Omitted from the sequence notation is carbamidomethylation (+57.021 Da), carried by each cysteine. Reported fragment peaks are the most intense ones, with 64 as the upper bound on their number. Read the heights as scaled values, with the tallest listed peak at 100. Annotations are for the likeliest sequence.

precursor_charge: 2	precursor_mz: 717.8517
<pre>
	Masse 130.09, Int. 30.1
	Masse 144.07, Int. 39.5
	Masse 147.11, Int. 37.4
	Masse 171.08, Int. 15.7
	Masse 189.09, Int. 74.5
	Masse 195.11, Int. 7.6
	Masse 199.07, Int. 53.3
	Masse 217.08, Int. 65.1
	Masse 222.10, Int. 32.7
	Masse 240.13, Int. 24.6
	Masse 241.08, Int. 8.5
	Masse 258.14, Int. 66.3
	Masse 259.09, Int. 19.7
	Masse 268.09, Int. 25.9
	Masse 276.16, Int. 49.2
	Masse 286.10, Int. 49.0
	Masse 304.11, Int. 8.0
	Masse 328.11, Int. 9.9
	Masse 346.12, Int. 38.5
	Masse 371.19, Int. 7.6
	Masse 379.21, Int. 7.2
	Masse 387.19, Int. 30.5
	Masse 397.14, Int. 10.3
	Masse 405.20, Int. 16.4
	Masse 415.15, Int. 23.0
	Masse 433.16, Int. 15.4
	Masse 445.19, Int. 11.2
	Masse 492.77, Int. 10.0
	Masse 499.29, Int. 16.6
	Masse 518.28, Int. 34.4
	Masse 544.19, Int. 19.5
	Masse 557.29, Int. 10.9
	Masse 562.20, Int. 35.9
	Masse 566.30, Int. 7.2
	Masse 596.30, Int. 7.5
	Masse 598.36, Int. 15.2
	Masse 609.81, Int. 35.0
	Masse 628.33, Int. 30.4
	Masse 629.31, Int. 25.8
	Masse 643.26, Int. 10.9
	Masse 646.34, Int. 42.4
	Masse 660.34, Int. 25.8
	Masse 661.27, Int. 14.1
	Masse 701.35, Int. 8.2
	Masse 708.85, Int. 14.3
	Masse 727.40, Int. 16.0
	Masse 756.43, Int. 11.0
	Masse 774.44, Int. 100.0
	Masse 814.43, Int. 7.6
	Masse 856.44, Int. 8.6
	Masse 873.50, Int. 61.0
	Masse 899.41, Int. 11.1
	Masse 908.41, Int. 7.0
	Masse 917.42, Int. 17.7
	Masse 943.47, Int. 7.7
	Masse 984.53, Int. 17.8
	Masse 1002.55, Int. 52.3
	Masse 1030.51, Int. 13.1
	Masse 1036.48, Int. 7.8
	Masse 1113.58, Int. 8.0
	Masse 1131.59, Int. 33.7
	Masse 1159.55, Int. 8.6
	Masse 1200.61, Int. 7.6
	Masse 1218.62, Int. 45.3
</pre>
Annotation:
y1 +K 147.11
y2 +E 276.16
y3 +E 405.20
y4 +L 518.28
y5 +Q 646.34
y6 +K 774.44
y7 +V 873.50
y8 +E 1002.55
y9 +E 1131.59
y9^2+ 566.30
y10 +S 1218.62
y10^2+ 609.81
y11^2+ +T 660.34
b2 +DT 217.08
b3 +S 304.11
b4 +E 433.16
b5 +E 562.20
b6 +V 661.27
b8 +KQ 917.42
b9 +L 1030.51
b10 +E 1159.55
y1-NH3 130.09
y2-H2O 258.14
y3-H2O 387.19
y5-H2O 628.33
y5-NH3 629.31
y6-H2O 756.43
y6-NH3^2+ 379.21
y8-H2O 984.53
y8-H2O^2+ 492.77
y9-H2O 1113.58
y9-H2O^2+ 557.29
y10-H2O 1200.61
b2-H2O 199.07
b3-H2O 286.10
b4-H2O 415.15
b5-H2O 544.19
b6-H2O 643.26
b8-H2O 899.41
a2 189.09
parent-H2O^2+ 708.85
int EE-H2O 241.08
int EE 259.09
int SEE-H2O 328.11
int SEE 346.12
int QLE 371.19
int SEEV 445.19
int KQLE 499.29
Putative peptide: DTSEEVKQLEEK [confident]
Modified residues: none | Formula: C59H99N15O26 | Error: +0.2 ppm | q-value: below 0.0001 | From protein: ATP synthase subunit b', chloroplastic (KK1_035149, A0A151RLH1) | Protein positions: 124-135 | Taxon: Cajanus cajan | Observed mass: 1433.689 Da

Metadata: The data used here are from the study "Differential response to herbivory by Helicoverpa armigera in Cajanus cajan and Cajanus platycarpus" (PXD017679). Source species: Cajanus cajan. Sample details: material: leaf. The sample was digested using trypsin. Data were collected on Q Exactive HF.